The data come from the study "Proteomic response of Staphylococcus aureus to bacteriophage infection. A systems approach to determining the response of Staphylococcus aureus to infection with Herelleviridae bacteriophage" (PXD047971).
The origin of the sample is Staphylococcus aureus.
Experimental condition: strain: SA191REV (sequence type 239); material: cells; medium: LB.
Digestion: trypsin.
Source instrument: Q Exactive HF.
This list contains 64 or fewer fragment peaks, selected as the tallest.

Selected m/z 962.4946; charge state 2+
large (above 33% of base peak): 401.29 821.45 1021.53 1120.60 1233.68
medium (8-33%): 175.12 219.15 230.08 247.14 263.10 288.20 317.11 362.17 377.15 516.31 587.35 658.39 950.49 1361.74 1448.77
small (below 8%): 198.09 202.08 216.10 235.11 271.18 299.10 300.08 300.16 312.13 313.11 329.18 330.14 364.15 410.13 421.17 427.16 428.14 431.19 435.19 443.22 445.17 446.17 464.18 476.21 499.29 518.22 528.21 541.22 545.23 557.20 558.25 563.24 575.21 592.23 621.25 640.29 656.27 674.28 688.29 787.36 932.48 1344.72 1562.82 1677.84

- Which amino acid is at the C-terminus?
  R = arginine.

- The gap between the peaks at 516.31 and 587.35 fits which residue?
  The step is 71.04; alanine (A) has residue mass 71.04 and matches it.

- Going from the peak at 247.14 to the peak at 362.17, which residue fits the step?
  That is a gap of 115.03, so it matches aspartate (D) (residue mass 115.03).

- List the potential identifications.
  VFDNSQLVAEYAADIIR
Est. probability: 99%

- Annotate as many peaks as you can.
  m/z 175.12: y1+
m/z 198.09: internal SQ-H2O
m/z 202.08: internal NS
m/z 216.10: internal SQ
m/z 219.15: a2+
m/z 230.08: internal DN
m/z 235.11: internal YA
m/z 247.14: b2+
m/z 263.10: internal FD
m/z 271.18: y2-NH3+
m/z 288.20: y2+
m/z 299.10: internal DNS-H2O
m/z 300.16: internal VAE
m/z 312.13: internal NSQ-H2O
m/z 317.11: internal DNS
m/z 329.18: internal SQL
m/z 330.14: internal NSQ
m/z 362.17: b3+
m/z 364.15: internal AEY
m/z 377.15: internal FDN
m/z 401.29: y3+
m/z 421.17: internal YAAD
m/z 435.19: internal AEYA
m/z 443.22: internal NSQL
m/z 445.17: internal DNSQ
m/z 464.18: internal FDNS
m/z 476.21: b4+
m/z 499.29: y4-NH3+
m/z 516.31: y4+
m/z 545.23: b5-H2O+
m/z 563.24: b5+
m/z 587.35: y5+
m/z 658.39: y6+
m/z 674.28: b6-NH3+
m/z 787.36: b7-NH3+
m/z 821.45: y7+
m/z 932.48: y8-H2O+
m/z 950.49: y8+
m/z 1021.53: y9+
m/z 1120.60: y10+
m/z 1233.68: y11+
m/z 1344.72: y12-NH3+
m/z 1361.74: y12+
m/z 1448.77: y13+
m/z 1562.82: y14+
m/z 1677.84: y15+